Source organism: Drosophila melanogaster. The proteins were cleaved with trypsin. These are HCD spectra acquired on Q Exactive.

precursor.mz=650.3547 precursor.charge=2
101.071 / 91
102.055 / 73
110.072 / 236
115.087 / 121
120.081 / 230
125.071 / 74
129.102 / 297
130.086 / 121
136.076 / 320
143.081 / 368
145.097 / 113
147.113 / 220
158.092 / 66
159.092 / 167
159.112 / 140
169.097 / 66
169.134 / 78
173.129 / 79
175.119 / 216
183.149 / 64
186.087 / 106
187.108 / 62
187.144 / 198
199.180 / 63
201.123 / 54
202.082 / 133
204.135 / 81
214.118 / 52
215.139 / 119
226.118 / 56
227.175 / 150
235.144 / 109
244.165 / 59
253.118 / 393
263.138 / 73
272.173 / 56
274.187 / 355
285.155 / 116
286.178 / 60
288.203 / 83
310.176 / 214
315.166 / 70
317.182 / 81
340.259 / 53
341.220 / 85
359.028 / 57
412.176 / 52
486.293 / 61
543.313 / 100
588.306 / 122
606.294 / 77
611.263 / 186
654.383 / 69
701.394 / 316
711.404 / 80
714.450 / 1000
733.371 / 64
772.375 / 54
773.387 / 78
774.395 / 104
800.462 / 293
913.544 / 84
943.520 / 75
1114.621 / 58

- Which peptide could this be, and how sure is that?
  ANSNLVLQADVR
Confidence: 0.99
Next best: -

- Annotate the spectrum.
  175.12 = y(1) | 274.19 = y(2) | 588.31 = y(5) | 701.39 = y(6) | 800.46 = y(7) | 913.54 = y(8) | 1114.62 = y(10) | 186.09 = b(2) | 158.09 = a(2) | 101.07 = Imm-Q

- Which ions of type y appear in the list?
  y1, y2, y5, y6, y7, y8 and y10.

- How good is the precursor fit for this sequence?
  Referenced to the computed m/z of 650.3544, the error is +0.4 ppm.